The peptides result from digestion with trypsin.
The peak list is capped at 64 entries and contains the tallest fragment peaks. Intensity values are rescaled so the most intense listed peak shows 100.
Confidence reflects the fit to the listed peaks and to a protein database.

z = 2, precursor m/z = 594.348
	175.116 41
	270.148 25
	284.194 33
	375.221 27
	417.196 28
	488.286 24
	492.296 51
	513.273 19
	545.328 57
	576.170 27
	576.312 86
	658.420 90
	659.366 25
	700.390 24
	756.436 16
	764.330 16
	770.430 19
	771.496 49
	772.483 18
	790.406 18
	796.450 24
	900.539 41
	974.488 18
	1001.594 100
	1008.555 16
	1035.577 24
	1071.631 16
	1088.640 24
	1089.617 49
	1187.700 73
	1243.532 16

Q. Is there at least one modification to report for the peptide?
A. None.

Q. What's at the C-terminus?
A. Lysine, K.

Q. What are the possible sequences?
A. {"VSTEILGLLDK": "secure"}

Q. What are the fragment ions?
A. 270.148 = b3-H2O; 375.221 = y3; 417.196 = b4; 492.296 = y9-H2O 2+; 545.328 = y5; 658.420 = y6; 700.390 = b7; 771.496 = y7; 900.539 = y8; 1001.594 = y9; 1088.640 = y10

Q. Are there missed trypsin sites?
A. There are none.